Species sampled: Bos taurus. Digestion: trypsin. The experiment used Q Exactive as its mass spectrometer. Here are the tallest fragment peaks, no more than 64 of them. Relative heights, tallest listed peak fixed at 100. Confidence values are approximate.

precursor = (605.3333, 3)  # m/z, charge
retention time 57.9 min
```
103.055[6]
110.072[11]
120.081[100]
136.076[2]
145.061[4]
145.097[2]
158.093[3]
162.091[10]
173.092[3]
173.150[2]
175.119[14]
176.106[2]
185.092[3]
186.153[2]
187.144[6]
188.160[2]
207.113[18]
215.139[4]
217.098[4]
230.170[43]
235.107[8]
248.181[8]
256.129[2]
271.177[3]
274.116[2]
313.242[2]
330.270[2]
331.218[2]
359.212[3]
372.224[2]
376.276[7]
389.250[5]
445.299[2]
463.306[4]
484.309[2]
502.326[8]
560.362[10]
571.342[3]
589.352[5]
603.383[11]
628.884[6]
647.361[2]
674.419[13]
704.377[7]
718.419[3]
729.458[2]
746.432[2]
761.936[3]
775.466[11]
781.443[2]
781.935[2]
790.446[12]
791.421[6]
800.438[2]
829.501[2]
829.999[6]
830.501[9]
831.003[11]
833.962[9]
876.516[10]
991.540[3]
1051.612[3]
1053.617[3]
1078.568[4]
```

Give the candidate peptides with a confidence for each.
1. FSGSK(tmt)SDTTATLTIR (confidence 0.99)

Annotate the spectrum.
imm(F) 120.081, int(SG) 145.061, int(TA-CO) 145.097, y1-NH3 158.093, int(TA) 173.092, y1 175.119, int(TL-CO) 187.144, a2 207.113, int(TL) 215.139, b2-H2O 217.098, tag ion 230.170, b2 235.107, y2-NH3 271.177, b3-H2O 274.116, y3-NH3 372.224, y3 389.250, int(SK(tmt)) 445.299, int(SGSK(tmt)) 589.352, y5 603.383, y6 674.419, y11^2 718.419, y12^2 761.936, y7 775.466, y13-H2O^2 781.443, y13-NH3^2 781.935, y13^2 790.446, y14^2 833.962, y8 876.516, y9 991.540, y10 1078.568